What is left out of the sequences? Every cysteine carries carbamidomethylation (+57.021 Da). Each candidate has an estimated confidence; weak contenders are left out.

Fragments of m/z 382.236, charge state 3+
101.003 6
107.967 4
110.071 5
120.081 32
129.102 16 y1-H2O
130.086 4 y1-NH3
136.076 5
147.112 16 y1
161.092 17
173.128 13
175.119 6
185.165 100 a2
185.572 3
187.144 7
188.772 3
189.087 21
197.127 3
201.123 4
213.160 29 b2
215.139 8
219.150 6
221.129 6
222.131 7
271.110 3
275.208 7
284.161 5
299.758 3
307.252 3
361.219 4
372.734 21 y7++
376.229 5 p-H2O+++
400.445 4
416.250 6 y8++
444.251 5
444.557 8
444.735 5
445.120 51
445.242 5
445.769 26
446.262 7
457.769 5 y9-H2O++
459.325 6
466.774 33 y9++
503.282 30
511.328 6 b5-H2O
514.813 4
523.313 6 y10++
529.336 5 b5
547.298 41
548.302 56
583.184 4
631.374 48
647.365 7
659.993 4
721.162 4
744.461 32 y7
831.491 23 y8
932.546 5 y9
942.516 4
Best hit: VITSKAGEVIK [tentative, 60%]; else KVLTSLGDAIK [tentative, 40%]
Another sequence also explains some of the peaks.

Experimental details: Taxonomy: Homo sapiens. Digestion of the proteins employed trypsin. Which instrument and fragmentation? Q Exactive and HCD.